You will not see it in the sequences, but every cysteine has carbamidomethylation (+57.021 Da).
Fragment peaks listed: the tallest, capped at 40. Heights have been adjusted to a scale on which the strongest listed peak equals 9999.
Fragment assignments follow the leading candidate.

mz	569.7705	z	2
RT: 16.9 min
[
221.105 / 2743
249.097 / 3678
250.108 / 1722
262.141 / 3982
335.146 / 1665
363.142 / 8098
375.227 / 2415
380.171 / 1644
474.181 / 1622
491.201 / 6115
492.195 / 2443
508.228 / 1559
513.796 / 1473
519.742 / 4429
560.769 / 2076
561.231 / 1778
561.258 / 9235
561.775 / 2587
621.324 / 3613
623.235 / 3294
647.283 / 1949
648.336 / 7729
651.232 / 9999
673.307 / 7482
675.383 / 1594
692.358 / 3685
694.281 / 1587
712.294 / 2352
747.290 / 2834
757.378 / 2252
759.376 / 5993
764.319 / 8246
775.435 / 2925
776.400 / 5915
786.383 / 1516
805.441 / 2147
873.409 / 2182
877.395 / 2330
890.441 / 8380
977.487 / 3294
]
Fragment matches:
221.105,a2
249.097,b2
262.141,y2
335.146,a3
363.142,b3
375.227,y3
380.171,int HNQ
474.181,b4-NH3
491.201,b4
560.769,precursor-H2O++
561.258,precursor-NH3++
623.235,a5
648.336,y5
651.232,b5
747.290,b6-NH3
759.376,y6-NH3
764.319,b6
776.400,y6
873.409,y7-NH3
877.395,b7
890.441,y7
Candidate: (pyro)-QHNQCLLDK (confidence 99%)
Elemental formula: C47H75N15O16S
Calculated monoisotopic mass: 1137.5237 Da
Share of listed intensity explained: 67%
Backbone bonds with an ion: 6 of 8
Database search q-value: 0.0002
Precursor neutral mass: 1137.526 Da
Order not fixed by the main ion series: Q1-H2, D8-K9

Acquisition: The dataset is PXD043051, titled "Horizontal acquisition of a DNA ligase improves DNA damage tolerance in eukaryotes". Derived from Adineta vaga. Digestion was done with trypsin. Run on timsTOF Pro.